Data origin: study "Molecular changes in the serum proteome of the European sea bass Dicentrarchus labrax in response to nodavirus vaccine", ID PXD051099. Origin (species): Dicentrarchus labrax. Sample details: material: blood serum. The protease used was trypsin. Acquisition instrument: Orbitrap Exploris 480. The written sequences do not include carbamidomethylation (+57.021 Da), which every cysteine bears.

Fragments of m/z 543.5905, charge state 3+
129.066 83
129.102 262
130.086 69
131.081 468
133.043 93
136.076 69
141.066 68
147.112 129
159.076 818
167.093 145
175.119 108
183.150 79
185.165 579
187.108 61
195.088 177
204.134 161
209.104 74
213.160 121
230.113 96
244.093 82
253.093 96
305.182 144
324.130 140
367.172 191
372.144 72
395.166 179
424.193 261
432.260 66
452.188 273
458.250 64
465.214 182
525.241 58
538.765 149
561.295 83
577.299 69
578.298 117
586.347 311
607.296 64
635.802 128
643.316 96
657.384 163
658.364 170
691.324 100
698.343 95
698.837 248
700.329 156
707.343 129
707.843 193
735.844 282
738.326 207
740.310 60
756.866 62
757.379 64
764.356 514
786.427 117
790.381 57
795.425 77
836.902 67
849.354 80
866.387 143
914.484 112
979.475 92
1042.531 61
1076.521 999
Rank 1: TGAEGHPLQCLCTGK (99%)
Modifications: only the fixed ones
Matched intensity: 59%
Bond coverage: 14 of 14
From protein: Uncharacterized protein (A0A8P4KDQ9)
Location: 131-145
Ion assignments:
ion	m/z
int. GA	129.07
y1-H2O	129.10
y1-NH3	130.09
a2	131.08
Imm-C(cam)	133.04
b2-H2O	141.07
y1	147.11
b2	159.08
int. GH-CO	167.09
y2-NH3	187.11
int. GH	195.09
y2	204.13
b3	230.11
y3	305.18
int. EGH	324.13
int. AEGH	395.17
y4	465.21
y9(2+)	538.77
y5	578.30
y10(2+)	607.30
y11(2+)	635.80
y12-H2O(2+)	691.32
y12(2+)	700.33
y13(2+)	735.84
y6	738.33
y14(2+)	764.36
y7-NH3	849.35
y7	866.39
y8	979.48
y9	1076.52